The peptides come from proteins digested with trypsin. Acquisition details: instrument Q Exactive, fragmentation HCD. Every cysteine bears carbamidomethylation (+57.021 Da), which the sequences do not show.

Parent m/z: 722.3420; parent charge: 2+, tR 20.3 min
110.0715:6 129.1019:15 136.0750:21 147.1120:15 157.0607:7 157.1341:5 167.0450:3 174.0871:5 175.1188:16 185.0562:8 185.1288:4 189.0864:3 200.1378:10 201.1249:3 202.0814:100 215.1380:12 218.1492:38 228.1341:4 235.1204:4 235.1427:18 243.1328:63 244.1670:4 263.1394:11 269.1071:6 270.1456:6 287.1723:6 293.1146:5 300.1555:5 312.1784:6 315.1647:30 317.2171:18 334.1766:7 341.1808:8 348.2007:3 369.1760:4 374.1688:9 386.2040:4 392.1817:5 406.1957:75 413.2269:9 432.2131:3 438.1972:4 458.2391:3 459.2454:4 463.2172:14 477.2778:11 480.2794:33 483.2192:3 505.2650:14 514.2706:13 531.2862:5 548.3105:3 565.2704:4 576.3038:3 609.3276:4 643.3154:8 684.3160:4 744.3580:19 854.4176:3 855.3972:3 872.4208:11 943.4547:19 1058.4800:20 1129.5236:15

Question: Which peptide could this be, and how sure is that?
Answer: SNLADAQTETTHR
Confidence in the match: 0.99
Next best: nothing close

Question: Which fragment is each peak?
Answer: 175.1188 is y1; 312.1784 is y2; 413.2269 is y3; 514.2706 is y4; 643.3154 is y5; 744.3580 is y6; 872.4208 is y7; 943.4547 is y8; 1058.4800 is y9; 1129.5236 is y10; 565.2704 is y10^2; 202.0814 is b2; 315.1647 is b3; 386.2040 is b4; 854.4176 is y7-H2O; 855.3972 is y7-NH3; 185.0562 is b2-NH3; 369.1760 is b4-NH3; 483.2192 is b5-H2O; 174.0871 is a2; 287.1723 is a3; 300.1555 is int LAD; 110.0715 is immonium H

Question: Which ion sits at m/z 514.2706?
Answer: The signal at m/z 514.2706 corresponds to y4, namely the last 4 residues (TTHR), charge 1+.

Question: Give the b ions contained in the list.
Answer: b2, b3 and b4.

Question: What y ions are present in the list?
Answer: y1, y2, y3, y4, y5, y6, y7, y8, y9 and y10.

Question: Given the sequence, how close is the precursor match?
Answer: Computed m/z 722.3448, giving -3.8 ppm error.